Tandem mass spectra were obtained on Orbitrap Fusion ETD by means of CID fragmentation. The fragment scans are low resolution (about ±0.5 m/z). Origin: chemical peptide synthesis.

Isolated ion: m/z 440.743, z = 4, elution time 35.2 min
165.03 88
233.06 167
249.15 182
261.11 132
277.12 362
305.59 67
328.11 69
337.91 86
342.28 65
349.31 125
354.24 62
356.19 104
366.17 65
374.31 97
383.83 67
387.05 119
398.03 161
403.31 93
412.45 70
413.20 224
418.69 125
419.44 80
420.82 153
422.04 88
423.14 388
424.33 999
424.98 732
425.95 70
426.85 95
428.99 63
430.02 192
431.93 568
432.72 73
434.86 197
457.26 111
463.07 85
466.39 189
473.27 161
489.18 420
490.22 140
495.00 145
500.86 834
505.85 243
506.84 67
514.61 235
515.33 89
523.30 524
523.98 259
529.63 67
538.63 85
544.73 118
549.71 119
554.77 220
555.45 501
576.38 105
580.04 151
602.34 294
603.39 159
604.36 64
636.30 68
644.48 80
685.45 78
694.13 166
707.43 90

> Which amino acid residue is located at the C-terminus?
K (lysine).

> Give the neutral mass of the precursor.
By the relation M = (m/z − 1.00728) × 4, M is 1758.943 Da.

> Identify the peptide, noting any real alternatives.
PYLDLLNHSPHVQVK 0.99

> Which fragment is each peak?
500.86: y13^3 | 424.98: y11^3 | 523.30: y9^2 | 489.18: b4 | 602.34: b5 | 466.39: y8^2 | 233.06: a2 | 694.13: y12^2 or b12^2 | 473.27: y4 | 398.03: y7^2 | 580.04: y10^2 | 490.22: b4 13C | 261.11: b2 | 356.19: b3-H2O or y3-H2O | 374.31: y3 or b3 | 707.43: y6 | 463.07: y12^3 or b12^3 | 644.48: b11^2 | 636.30: y11^2 | 354.24: y6^2

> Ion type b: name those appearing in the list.
b2, b4, b5 and b11.

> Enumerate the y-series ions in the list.
y4, y6, y7, y8, y9, y10, y11 and y13.

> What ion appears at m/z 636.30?
m/z 636.30 represents y11^2, namely the last 11 residues (LLNHSPHVQVK), charge 2+.